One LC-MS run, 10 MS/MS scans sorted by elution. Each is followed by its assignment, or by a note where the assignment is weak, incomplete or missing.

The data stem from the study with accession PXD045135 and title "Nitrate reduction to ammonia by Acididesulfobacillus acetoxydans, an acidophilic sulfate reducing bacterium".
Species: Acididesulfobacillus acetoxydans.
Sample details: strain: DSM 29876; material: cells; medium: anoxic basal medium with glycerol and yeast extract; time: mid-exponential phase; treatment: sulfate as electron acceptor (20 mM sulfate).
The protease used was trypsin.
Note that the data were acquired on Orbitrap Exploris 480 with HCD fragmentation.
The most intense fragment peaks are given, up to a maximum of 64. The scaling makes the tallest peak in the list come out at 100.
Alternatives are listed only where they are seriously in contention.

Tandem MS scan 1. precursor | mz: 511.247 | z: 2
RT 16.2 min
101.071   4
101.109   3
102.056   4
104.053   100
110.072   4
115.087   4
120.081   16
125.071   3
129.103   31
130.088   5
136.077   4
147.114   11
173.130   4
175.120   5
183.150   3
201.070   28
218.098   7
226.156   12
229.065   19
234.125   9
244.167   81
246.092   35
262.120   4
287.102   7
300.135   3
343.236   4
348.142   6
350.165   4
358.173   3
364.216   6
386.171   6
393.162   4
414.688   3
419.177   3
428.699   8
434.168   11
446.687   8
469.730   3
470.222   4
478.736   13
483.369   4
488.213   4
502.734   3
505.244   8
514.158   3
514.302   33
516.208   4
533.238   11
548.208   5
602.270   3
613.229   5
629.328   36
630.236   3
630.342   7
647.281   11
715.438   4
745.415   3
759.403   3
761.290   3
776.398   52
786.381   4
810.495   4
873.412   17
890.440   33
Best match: MNFDGNVPK
Confidence in the match: confident
Cleavages seen: 7 of 8
Neutral mass: 1020.479 Da
Identified fragments:
101.109  imm(K)
104.053  imm(M)
120.081  imm(F)
129.103  y1-H2O
130.088  y1-NH3
147.114  y1
218.098  a2
226.156  y2-H2O
229.065  b2-NH3
234.125  int(NF-CO)
244.167  y2
246.092  b2
262.120  int(NF)
287.102  int(DGN)
343.236  y3
386.171  int(DGNV)
393.162  b3
434.168  int(NFDG)
502.734  parent-NH3(2+)
514.302  y5
629.328  y6
761.290  b7-NH3
776.398  y7
873.412  y8-NH3
890.440  y8

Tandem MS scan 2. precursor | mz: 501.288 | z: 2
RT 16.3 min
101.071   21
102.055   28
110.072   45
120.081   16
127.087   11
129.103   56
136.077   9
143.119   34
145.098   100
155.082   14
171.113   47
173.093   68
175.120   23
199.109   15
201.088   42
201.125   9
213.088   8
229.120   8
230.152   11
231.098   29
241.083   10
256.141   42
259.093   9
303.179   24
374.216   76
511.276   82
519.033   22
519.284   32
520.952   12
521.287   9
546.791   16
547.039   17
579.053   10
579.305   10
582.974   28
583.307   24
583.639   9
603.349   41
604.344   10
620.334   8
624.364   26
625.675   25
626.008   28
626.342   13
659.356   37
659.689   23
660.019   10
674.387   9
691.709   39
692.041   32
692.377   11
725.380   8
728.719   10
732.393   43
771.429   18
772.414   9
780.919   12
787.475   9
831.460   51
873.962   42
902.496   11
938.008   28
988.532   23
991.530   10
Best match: AVVESIVER
Confidence in the match: probable
Cleavages seen: 4 of 8
Neutral mass: 1000.561 Da
Identified fragments:
102.055  imm(E)
143.119  a2
171.113  b2
175.120  y1
603.349  y5
732.393  y6
831.460  y7
Likely interfering peptide: TAEEPTKGELRDGKGYFLHAGAR/5 at m/z 501.46, with b2 173.093, y3 303.179, y4 374.216, y5 511.276, y6 624.364, y7 771.429

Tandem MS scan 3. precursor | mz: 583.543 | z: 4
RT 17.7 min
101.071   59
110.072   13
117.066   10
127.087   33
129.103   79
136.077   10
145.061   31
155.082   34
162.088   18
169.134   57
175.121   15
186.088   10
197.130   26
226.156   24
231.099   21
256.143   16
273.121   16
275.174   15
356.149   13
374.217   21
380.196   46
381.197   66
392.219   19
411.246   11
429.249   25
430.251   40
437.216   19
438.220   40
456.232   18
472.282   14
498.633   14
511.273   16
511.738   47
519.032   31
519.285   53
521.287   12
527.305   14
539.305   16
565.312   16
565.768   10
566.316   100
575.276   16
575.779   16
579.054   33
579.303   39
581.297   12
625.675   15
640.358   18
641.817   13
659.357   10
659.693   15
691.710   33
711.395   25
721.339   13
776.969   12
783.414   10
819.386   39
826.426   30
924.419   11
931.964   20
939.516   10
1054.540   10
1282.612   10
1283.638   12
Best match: SGQPVPKPEEPMDLDATQVHR
Confidence in the match: confident
Cleavages seen: 13 of 20
Neutral mass: 2330.143 Da
Identified fragments:
101.071  imm(Q)
110.072  imm(H)
117.066  a2
145.061  b2
175.121  y1
273.121  b3
411.246  y3
539.305  y4
640.358  y5
641.817  y11(2+)
711.395  y6
819.386  y14(2+)
826.426  y7
931.964  y16(2+)
939.516  y8
1054.540  y9
1282.612  y11

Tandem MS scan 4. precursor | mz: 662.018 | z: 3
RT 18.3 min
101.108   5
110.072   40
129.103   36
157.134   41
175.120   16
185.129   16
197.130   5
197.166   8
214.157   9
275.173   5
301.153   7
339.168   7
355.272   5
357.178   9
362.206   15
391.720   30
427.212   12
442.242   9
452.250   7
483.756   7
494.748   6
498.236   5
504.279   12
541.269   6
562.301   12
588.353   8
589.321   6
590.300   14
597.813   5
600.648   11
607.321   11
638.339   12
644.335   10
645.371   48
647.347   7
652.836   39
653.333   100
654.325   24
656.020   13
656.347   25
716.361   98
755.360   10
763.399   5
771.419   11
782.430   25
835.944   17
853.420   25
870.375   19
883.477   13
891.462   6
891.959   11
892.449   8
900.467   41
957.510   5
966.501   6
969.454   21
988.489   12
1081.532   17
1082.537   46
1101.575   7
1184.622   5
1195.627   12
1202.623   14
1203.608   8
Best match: ALEEGRFGQLTHGQATIR
Confidence in the match: confident
Cleavages seen: 10 of 17
Neutral mass: 1983.032 Da
Identified fragments:
110.072  imm(H)
157.134  a2
175.120  y1
185.129  b2
301.153  int(QAT)
391.720  y7(2+)
442.242  y8(2+)
494.748  b9(2+)
588.353  y5
600.648  y16(3+)
638.339  y17(3+)
645.371  y6
656.020  parent-H2O(3+)
771.419  y14(2+)
782.430  y7
835.944  y15(2+)
883.477  y8
891.462  y16-H2O(2+)
891.959  y16-NH3(2+)
900.467  y16(2+)
988.489  b9
1101.575  b10
1184.622  b11-H2O
1202.623  b11
Likely interfering peptide: KIIVDTYGGMAR/2 at m/z 662.36, with b3 355.272, y9 969.454, y10 1082.537, y11 1195.627

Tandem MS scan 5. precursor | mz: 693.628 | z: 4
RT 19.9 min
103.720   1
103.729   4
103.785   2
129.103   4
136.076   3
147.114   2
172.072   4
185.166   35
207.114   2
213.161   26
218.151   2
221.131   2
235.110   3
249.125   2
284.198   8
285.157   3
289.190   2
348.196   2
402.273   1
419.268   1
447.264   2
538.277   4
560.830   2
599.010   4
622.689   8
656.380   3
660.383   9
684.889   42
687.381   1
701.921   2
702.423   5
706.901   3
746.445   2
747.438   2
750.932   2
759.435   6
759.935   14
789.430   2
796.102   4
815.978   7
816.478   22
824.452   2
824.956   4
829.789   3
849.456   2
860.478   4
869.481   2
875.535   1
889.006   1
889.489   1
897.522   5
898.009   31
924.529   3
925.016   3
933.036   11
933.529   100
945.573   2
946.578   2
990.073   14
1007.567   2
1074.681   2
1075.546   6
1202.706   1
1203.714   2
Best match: NGITPQTIRKPVYEVPEATMAAEKK
Confidence in the match: probable
Cleavages seen: 7 of 24
Neutral mass: 2770.483 Da
Identified fragments:
129.103  y1-H2O
136.076  imm(Y)
147.114  y1
172.072  b2
285.157  b3
538.277  y10(2+)
687.381  y18(3+)
796.102  y21(3+)
829.789  y22(3+)
849.456  y8
1075.546  y10
Likely interfering peptide: VLAYLDTVEKAKSKEIAAK/3 at m/z 693.07, with b2 213.161, y2 218.151, b3 284.198, y3 289.190, y4 402.273, b4 447.264, y7 746.445, y9 945.573

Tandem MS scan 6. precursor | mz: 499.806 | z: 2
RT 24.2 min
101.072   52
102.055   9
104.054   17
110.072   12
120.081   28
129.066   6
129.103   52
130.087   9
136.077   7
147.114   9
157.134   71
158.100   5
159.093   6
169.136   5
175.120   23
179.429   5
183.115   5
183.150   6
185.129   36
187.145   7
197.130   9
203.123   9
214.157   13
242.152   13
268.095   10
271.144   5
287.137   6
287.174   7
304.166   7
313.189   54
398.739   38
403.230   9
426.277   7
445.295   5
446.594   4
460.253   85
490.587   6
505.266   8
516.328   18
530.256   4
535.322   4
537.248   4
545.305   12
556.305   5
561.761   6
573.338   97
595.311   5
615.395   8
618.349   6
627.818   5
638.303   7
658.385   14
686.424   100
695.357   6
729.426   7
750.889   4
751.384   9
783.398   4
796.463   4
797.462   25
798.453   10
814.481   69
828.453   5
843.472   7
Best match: ALQILGVER
Confidence in the match: confident
Cleavages seen: 7 of 8
Neutral mass: 997.597 Da
Identified fragments:
101.072  imm(Q)
102.055  imm(E)
157.134  a2
175.120  y1
185.129  b2
214.157  int(LQ-CO)
242.152  int(LQ)
287.137  y2-NH3
287.174  y5(2+)
304.166  y2
313.189  b3
398.739  y7-H2O(2+)
403.230  y3
426.277  b4
460.253  y4
556.305  y5-NH3
573.338  y5
686.424  y6
796.463  y7-H2O
797.462  y7-NH3
814.481  y7

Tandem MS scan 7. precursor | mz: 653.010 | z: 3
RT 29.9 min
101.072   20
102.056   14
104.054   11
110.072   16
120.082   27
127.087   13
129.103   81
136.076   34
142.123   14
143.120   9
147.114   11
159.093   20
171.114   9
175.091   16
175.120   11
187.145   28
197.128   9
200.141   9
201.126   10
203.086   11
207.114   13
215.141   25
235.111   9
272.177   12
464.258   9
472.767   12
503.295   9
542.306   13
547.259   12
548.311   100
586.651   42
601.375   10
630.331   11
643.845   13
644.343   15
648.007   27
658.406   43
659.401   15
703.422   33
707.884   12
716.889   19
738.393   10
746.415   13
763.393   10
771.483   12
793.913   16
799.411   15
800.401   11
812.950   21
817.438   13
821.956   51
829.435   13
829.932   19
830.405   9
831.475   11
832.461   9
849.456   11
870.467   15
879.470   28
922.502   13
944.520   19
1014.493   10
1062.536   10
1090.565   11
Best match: WLAHDGLWFQSIEKAR
Confidence in the match: probable
Cleavages seen: 6 of 15
Neutral mass: 1956.008 Da
Identified fragments:
101.072  imm(Q)
102.056  imm(E)
110.072  imm(H)
120.082  imm(F)
159.093  imm(W)
175.120  y1
272.177  a2
503.295  y4
703.422  y6
793.913  y13(2+)
829.435  y14(2+)
829.932  y14(2+) isotope
831.475  y7

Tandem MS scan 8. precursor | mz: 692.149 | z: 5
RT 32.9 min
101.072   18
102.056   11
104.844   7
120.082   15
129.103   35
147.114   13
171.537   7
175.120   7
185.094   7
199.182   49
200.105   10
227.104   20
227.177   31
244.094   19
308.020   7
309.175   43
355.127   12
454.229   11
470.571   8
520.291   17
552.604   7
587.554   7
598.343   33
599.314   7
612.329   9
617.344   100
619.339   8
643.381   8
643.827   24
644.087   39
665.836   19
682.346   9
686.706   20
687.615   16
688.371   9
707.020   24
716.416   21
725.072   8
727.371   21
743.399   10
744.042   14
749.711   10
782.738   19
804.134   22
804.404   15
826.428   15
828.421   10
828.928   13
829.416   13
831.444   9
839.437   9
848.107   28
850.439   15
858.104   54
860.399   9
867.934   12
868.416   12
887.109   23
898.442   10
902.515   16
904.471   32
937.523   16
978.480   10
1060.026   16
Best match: LIQDQEASPEVQGMFKHLEEDKGMVPPTFR
Confidence in the match: probable
Cleavages seen: 13 of 29
Neutral mass: 3455.709 Da
Identified fragments:
101.072  imm(Q)
102.056  imm(E)
120.082  imm(F)
175.120  y1
185.094  int(SP)
199.182  a2
227.104  int(PE)
227.177  b2
244.094  int(QD)
309.175  y5(2+)
454.229  int(PEVQ)
520.291  y4
552.604  y14(3+)
617.344  y5
707.020  y18(3+)
716.416  y6
727.371  b6
749.711  y19(3+)
782.738  y20(3+)
828.421  y14(2+)
828.928  y14(2+) isotope
858.104  y22(3+)
868.416  b8-NH3
887.109  y23(3+)
904.471  y8
1060.026  y18(2+)

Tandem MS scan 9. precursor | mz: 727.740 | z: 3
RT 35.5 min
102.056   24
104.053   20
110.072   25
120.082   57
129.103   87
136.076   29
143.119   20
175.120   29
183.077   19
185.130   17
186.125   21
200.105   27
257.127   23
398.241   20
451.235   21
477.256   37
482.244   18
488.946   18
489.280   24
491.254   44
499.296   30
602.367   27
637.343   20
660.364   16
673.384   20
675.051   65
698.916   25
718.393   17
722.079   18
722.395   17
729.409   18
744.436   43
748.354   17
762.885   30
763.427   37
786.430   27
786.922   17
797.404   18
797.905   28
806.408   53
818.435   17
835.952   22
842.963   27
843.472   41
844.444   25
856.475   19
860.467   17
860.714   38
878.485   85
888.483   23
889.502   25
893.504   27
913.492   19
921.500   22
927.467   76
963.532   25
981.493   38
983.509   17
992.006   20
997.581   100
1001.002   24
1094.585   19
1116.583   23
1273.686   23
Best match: TGPGIAIQAVAEGKEAAISIER
Confidence in the match: probable
Cleavages seen: 9 of 21
Neutral mass: 2180.198 Da
Identified fragments:
102.056  imm(E)
175.120  y1
637.343  y12(2+)
675.051  y20(3+)
722.395  y14(2+)
786.430  y15(2+)
842.963  y16(2+)
843.472  y16(2+) isotope
878.485  y17(2+)
888.483  y8
963.532  y19(2+)
1273.686  y12

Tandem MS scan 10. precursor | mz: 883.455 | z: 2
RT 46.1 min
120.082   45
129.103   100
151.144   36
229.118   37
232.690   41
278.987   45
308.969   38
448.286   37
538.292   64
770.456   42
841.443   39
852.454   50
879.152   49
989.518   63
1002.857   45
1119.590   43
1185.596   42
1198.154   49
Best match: EVEPGLVQWFKDYR
Confidence in the match: possible
Neutral mass: 1764.895 Da
Identified fragments:
120.082  imm(F)
229.118  b2
852.454  b8
1185.596  b10